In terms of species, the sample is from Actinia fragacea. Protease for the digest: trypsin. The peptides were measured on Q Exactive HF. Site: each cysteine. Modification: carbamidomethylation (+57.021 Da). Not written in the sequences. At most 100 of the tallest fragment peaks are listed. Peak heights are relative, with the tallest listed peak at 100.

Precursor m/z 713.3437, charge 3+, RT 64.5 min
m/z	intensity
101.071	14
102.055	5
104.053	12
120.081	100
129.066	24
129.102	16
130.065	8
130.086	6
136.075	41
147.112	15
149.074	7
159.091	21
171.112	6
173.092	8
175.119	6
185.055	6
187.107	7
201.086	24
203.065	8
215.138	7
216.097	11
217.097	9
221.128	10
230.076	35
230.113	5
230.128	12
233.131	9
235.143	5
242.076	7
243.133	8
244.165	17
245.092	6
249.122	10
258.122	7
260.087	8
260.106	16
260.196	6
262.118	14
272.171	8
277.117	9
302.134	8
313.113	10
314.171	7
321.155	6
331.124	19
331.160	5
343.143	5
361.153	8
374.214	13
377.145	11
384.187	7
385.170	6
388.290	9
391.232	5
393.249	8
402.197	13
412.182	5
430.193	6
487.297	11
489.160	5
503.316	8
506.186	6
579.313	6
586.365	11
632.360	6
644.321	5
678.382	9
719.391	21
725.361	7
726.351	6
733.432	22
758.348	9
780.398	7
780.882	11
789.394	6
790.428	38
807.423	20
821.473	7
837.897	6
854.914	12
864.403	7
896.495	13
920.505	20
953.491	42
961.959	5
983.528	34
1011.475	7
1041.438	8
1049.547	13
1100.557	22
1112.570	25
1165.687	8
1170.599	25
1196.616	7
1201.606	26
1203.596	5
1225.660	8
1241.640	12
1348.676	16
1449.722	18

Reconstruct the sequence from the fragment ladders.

Neutral precursor mass: 2137.009 Da, from m/z 713.3437 at charge 3+.

Beginning at water plus a proton (19.018), read the y ions from the C-terminus:
y1 147.112: +128.094 = K
y2 260.196: +113.084 = L/I
y3 388.290: +128.094 = K
y4 503.316: +115.026 = D
y5 632.360: +129.044 = E
y6 719.391: +87.031 = S
y7 790.428: +71.037 = A
y8 953.491: +163.063 = Y
y9 1100.557: +147.066 = F
y10 1201.606: +101.049 = T
y11 1348.676: +147.070 = F
y12 1449.722: +101.046 = T
Final y -> MH+: 688.29 = an open gap

From these steps alone: (688.29 Da)TFTFYASEDKLK. Leu and Ile weigh the same, so both are written L.

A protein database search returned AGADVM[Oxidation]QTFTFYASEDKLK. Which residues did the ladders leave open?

688.29: AGADVM[Oxidation]Q, 688.285 by calculation
Peptide mass: 2137.004 Da (calculated).

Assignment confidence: very strong
Labelled peaks: 101.07 a2; 102.06 E immonium; 104.05 M immonium; 120.08 F immonium; 129.07 b2; 129.10 y1-18; 130.09 y1-17; 136.08 Y immonium; 147.11 y1; 260.20 y2; 377.15 int M[Oxidation]QT; 388.29 y3; 412.18 int TFY; 503.32 y4; 632.36 y5; 719.39 y6; 725.36 y12^2; 780.88 y13-17^2; 789.39 y13^2; 790.43 y7; 953.49 y8; 1100.56 y9; 1201.61 y10; 1348.68 y11; 1449.72 y12